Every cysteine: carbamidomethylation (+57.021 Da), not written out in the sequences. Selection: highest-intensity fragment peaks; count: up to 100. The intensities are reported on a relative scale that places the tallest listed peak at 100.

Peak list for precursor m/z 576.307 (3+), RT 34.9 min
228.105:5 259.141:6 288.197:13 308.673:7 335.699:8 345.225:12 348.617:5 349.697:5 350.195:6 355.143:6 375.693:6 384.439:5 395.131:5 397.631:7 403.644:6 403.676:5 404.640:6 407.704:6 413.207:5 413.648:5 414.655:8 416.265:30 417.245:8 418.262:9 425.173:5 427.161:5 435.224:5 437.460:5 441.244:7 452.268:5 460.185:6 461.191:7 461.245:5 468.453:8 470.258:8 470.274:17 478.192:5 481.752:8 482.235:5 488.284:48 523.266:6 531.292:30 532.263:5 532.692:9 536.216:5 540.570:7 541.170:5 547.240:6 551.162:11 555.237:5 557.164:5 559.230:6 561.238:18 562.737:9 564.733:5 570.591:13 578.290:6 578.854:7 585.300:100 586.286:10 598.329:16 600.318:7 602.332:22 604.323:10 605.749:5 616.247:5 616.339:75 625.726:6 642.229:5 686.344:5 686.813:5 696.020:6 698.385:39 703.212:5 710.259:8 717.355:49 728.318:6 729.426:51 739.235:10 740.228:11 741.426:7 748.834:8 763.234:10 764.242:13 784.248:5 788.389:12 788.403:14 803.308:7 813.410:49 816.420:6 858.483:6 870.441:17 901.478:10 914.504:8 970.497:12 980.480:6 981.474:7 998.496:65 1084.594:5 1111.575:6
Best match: RELADIDGQIQAEIR (confidence 99%)
Modifications: none
Share of listed intensity explained: 46%
Bond coverage: 10 of 14
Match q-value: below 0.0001
Organism: Caulobacter vibrioides
Precursor neutral mass: 1725.899 Da
Residues whose order the peaks leave open: R1-A4, I14-R15
Peak assignments: {"288.197": "y2", "417.245": "y3", "488.284": "y4", "616.339": "y5", "308.673": "y5^2", "729.426": "y6", "914.504": "y8", "470.274": "b4", "585.300": "b5", "698.385": "b6", "349.697": "b6^2", "813.410": "b7", "870.441": "b8", "998.496": "b9", "1111.575": "b10", "598.329": "y5-H2O", "452.268": "b4-H2O", "980.480": "b9-H2O", "981.474": "b9-NH3", "970.497": "a9", "441.244": "internal-QIQA"}

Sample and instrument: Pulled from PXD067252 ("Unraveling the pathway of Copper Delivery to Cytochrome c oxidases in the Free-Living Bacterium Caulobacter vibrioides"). organism=Caulobacter vibrioides NA1000. Conditions of this sample: strain: NA1000; material: whole cells. Cleaved with trypsin. The peptides were measured on timsTOF Pro.